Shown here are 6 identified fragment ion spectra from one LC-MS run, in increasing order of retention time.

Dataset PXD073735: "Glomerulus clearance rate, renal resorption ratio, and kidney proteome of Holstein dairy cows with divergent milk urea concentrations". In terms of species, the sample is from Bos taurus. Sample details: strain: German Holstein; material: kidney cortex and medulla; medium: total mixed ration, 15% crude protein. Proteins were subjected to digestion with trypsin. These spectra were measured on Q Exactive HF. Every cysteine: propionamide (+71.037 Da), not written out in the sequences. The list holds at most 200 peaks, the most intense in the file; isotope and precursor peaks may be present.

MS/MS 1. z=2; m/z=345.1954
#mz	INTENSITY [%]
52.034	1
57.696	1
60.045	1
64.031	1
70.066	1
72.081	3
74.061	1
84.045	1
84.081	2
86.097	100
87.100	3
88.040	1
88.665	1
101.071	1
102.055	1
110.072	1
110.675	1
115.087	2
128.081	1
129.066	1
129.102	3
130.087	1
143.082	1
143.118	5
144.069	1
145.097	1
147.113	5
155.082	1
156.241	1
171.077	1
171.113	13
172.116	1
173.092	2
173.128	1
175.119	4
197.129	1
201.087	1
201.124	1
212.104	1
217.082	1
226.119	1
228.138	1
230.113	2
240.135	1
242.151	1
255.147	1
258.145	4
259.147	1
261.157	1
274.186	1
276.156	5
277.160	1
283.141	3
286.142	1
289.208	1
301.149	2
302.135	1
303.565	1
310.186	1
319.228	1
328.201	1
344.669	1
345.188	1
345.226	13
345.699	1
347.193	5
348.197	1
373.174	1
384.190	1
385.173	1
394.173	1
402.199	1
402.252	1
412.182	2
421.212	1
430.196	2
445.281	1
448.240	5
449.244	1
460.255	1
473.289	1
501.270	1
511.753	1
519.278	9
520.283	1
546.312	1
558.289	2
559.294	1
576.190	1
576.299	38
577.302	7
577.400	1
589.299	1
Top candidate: LGATAEK (confidence 99%)
Theoretical neutral mass: 688.3756 Da; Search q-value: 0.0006
Annotation:
| m/z | ion |
|---|---|
| 86.097 | Imm-L/I |
| 576.299 | y6 |
| 171.113 | b2 |
| 519.278 | y5 |
| 577.302 | y6 iso1 |
| 448.240 | y4 |
| 143.118 | a2 |
| 147.113 | y1 |
| 347.193 | y3 |
| 276.156 | y2 |
| 258.145 | y2-18 |
| 129.102 | y1-18 |
| 87.100 | Imm-L/I iso1 |
| 558.289 | y6-18 |
| 173.092 | AT internal |
| 84.081 | Imm-K-17 |
| 301.149 | GATA internal |
| 230.113 | GAT internal |
| 130.087 | y1-17 |
| 520.283 | y5 iso1 |
| 74.061 | Imm-T |
| 201.087 | AE internal |
| 101.071 | GA-28 internal |
| 501.270 | y5-18 |
| 242.151 | b3 |
| 212.104 | GAT-18 internal |
| 559.294 | y6-18 iso1 |
| 102.055 | Imm-E |
| 172.116 | b2 iso1 |
| 84.045 | Imm-E-18 |
| 449.244 | y4 iso1 |
| 302.135 | TAE internal |
| 348.197 | y3 iso1 |
| 129.066 | GA internal |
| 373.174 | ATAE internal |
| 145.097 | AT-28 internal |
| 277.160 | y2 iso1 |
| 155.082 | AT-18 internal |
| 259.147 | y2-18 iso1 |

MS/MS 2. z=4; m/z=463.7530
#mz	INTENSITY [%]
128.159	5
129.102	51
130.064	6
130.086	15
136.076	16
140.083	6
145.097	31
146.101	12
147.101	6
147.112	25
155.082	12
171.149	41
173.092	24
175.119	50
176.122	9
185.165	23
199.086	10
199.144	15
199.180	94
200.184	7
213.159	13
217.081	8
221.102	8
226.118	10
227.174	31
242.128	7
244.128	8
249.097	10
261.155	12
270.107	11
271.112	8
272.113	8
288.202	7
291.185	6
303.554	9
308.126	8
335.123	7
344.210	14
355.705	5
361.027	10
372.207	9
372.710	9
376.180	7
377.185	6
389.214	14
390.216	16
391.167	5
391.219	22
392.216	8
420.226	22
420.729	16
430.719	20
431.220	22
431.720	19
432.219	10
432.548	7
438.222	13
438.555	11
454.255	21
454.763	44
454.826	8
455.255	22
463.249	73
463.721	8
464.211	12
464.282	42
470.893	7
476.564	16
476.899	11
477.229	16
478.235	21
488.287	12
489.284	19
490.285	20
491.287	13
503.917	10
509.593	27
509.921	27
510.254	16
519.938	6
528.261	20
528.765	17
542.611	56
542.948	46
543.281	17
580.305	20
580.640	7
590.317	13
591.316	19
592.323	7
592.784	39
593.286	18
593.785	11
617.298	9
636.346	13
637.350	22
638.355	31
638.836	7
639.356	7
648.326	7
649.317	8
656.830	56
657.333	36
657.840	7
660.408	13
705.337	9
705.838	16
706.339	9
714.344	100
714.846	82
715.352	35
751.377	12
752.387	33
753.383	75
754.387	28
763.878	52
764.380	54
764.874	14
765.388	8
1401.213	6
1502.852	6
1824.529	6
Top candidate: LLVVDKETDEELHRR (confidence 99%)
Theoretical neutral mass: 1850.9850 Da; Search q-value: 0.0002
Annotation:
| m/z | ion |
|---|---|
| 714.344 | y11^2 |
| 199.180 | a2 |
| 714.846 | y11^2 iso1 |
| 656.830 | y10^2 |
| 542.611 | y13^3 |
| 764.380 | y12^2 iso1 |
| 763.878 | y12^2 |
| 175.119 | y1 |
| 542.948 | y13^3 iso1 |
| 592.784 | y9^2 |
| 657.333 | y10^2 iso1 |
| 715.352 | y11^2 iso2 |
| 752.387 | b13-18^2 |
| 227.174 | b2 |
| 509.593 | y12^3 |
| 420.226 | y6^2 |
| 528.261 | y8^2 |
| 580.305 | y14^3 |
| 593.286 | y9^2 iso1 |
| 528.765 | y8^2 iso1 |
| 543.281 | y13^3 iso2 |
| 420.729 | y6^2 iso1 |
| 477.229 | y11^3 iso2 |
| 476.564 | y11^3 |
| 705.838 | y11-18^2 iso1 |
| 438.222 | y10^3 |
| 476.899 | y11^3 iso1 |
| 593.785 | y9^2 iso2 |
| 438.555 | y10^3 iso1 |
| 705.337 | y11-18^2 |
| 176.122 | y1 iso1 |
| 706.339 | y11-18^2 iso2 |
| 580.640 | y14^3 iso1 |
| 657.840 | y10^2 iso2 |
| 200.184 | a2 iso1 |
| 291.185 | y4^2 |
| 355.705 | y5^2 |

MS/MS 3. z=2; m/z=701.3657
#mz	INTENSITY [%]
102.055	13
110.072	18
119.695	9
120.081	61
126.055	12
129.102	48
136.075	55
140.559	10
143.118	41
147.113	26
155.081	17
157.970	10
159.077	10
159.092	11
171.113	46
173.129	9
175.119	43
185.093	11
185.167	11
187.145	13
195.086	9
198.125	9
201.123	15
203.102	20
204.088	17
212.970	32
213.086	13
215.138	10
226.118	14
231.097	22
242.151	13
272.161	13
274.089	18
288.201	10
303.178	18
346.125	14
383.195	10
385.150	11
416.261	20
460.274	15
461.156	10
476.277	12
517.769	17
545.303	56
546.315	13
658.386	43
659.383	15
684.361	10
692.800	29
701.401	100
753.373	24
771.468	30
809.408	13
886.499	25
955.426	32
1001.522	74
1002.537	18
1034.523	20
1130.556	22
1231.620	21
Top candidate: VATEDDLIEIQR (confidence 99%)
Theoretical neutral mass: 1400.7147 Da; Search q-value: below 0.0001
Annotation:
| m/z | ion |
|---|---|
| 1001.522 | y8 |
| 545.303 | y4 |
| 171.113 | b2 |
| 175.119 | y1 |
| 658.386 | y5 |
| 143.118 | a2 |
| 771.468 | y6 |
| 886.499 | y7 |
| 1130.556 | y9 |
| 1231.620 | y10 |
| 416.261 | y3 |
| 303.178 | y2 |
| 346.125 | TED internal |
| 272.161 | b3 |
| 102.055 | Imm-E |
| 383.195 | b4-18 |

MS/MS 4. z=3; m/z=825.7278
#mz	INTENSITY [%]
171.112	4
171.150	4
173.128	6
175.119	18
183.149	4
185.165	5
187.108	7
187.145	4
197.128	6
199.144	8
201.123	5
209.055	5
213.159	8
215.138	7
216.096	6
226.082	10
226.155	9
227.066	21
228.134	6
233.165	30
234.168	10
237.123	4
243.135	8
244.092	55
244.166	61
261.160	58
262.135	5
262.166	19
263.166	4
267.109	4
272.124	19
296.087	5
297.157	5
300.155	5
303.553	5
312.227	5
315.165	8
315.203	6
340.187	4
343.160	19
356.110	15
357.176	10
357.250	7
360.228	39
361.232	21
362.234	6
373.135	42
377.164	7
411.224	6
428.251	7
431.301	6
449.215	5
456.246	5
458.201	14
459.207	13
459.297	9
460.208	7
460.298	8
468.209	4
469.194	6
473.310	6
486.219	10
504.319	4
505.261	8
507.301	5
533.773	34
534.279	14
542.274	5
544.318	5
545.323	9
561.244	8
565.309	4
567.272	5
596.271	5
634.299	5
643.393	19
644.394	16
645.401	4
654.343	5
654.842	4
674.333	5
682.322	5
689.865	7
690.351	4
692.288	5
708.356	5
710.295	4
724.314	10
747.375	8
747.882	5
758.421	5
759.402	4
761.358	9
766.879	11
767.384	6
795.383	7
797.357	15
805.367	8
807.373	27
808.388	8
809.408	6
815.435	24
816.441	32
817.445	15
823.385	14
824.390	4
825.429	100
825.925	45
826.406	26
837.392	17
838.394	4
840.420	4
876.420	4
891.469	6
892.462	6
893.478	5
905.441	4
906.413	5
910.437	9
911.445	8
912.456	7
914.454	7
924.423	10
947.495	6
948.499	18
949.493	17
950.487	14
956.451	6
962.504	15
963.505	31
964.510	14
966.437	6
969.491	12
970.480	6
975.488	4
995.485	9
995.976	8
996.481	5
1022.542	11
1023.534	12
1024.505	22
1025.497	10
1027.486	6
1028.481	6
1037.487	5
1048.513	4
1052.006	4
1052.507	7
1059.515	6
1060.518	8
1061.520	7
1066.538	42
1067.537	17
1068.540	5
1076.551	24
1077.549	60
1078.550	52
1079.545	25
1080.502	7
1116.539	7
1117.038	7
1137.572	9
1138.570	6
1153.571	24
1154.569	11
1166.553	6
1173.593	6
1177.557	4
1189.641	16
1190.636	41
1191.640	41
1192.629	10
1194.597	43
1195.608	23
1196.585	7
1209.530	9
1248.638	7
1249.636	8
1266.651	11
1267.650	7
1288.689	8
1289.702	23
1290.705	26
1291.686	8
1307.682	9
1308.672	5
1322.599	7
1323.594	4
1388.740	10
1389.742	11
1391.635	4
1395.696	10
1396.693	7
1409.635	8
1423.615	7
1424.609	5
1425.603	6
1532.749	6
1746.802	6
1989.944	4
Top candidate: DQELYFFHELSPGSCFFLPK (confidence 99%)
Theoretical neutral mass: 2474.1617 Da; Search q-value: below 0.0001
Annotation:
| m/z | ion |
|---|---|
| 244.166 | y2 |
| 244.092 | b2 |
| 373.135 | b3 |
| 1066.538 | y9 |
| 533.773 | y9^2 |
| 1153.571 | y10 |
| 227.066 | b2-17 |
| 1067.537 | y9 iso1 |
| 356.110 | b3-17 |
| 534.279 | y9^2 iso1 |
| 969.491 | y8 |
| 1154.569 | y10 iso1 |
| 1266.651 | y11 |
| 766.879 | y13^2 |
| 486.219 | b4 |
| 226.082 | b2-18 |
| 1395.696 | y12 |
| 1209.530 | b9 |
| 226.155 | y2-18 |
| 995.485 | y16^2 |
| 1249.636 | y11-17 |
| 1409.635 | b11 |
| 561.244 | FFHE internal |
| 1396.693 | y12 iso1 |
| 1116.539 | y18^2 |
| 357.250 | y3 |
| 1248.638 | y11-18 |
| 1322.599 | b10 |
| 1267.650 | y11 iso1 |
| 1117.038 | y18^2 iso1 |
| 216.096 | a2 |
| 767.384 | y13^2 iso1 |
| 1532.749 | y13 |
| 469.194 | b4-17 |
| 1068.540 | y9 iso2 |
| 905.441 | y15-17^2 |
| 504.319 | y4 |
| 710.295 | PGSCFF internal |
| 840.420 | y14^2 |
| 1323.594 | b10 iso1 |
| 468.209 | b4-18 |
| 1989.944 | y16 |
| 1048.513 | y9-18 |
| 1391.635 | b11-18 |
Another precursor seems to contribute: FLVVLNFGDVGQLAR (2+, m/z 824.46): y1 175.119, b2 261.160, b3 360.228, b4 459.297, y5 544.318, y8 815.435, y9 962.504, y10 1076.551

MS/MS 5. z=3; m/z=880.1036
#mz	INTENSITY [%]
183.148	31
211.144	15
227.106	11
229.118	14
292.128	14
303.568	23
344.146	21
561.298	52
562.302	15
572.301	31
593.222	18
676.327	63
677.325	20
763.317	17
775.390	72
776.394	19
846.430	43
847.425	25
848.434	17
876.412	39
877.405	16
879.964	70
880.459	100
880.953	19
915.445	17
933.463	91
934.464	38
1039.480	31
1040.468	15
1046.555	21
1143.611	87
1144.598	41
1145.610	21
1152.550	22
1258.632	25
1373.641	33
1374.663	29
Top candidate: AVYQDADIYLLDDPLSAVDAEVSR (confidence 99%)
Theoretical neutral mass: 2637.2810 Da; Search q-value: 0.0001
Annotation:
| m/z | ion |
|---|---|
| 933.463 | y9 |
| 1143.611 | y11 |
| 775.390 | y7 |
| 676.327 | y6 |
| 561.298 | y5 |
| 846.430 | y8 |
| 876.412 | b8 |
| 934.464 | y9 iso1 |
| 1373.641 | y13 |
| 183.148 | PL-28 internal |
| 572.301 | y11^2 |
| 1039.480 | b9 |
| 1258.632 | y12 |
| 1152.550 | b10 |
| 344.146 | LDD internal |
| 1046.555 | y10 |
| 677.325 | y6 iso1 |
| 776.394 | y7 iso1 |
| 915.445 | y9-18 |
| 763.317 | b7 |
| 211.144 | PL internal |
| 562.302 | y5 iso1 |
| 292.128 | YQ internal |
| 229.118 | DI internal |

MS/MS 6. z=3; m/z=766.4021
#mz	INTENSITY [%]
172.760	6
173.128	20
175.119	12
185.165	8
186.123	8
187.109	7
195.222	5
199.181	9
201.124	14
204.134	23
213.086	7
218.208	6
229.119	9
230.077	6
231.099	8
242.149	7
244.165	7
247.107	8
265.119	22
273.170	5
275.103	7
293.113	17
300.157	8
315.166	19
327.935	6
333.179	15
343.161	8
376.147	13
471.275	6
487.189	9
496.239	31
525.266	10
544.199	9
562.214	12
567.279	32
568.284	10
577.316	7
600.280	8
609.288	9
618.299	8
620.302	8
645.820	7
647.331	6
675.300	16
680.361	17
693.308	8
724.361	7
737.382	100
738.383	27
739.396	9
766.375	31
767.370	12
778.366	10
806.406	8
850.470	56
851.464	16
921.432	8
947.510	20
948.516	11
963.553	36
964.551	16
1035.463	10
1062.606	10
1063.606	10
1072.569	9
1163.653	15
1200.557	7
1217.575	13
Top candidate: EYTEGLLDNVTVLIGIAYEGK (confidence 99%)
Theoretical neutral mass: 2296.1838 Da; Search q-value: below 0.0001
Annotation:
| m/z | ion |
|---|---|
| 737.382 | y7 |
| 850.470 | y8 |
| 963.553 | y9 |
| 567.279 | y5 |
| 496.239 | y4 |
| 738.383 | y7 iso1 |
| 204.134 | y2 |
| 265.119 | a2 |
| 173.128 | VT-28 internal |
| 315.166 | y3-18 |
| 680.361 | y6 |
| 293.113 | b2 |
| 964.551 | y9 iso1 |
| 675.300 | b6-18 |
| 1163.653 | y11 |
| 333.179 | y3 |
| 201.124 | VT internal |
| 376.147 | b3-18 |
| 1217.575 | b11-18 |
| 562.214 | b5-18 |
| 568.284 | y5 iso1 |
| 1062.606 | y10 |
| 1035.463 | b9 |
| 1063.606 | y10 iso1 |
| 229.119 | LD internal |
| 806.406 | b7 |
| 693.308 | b6 |
| 300.157 | EGL internal |
| 186.123 | y2-18 |
| 343.161 | LDN internal |
| 231.099 | TE internal |
| 921.432 | b8 |
| 213.086 | TE-18 internal |
| 242.149 | GIA internal |
| 187.109 | y2-17 |
| 275.103 | b2-18 |
| 230.077 | DN internal |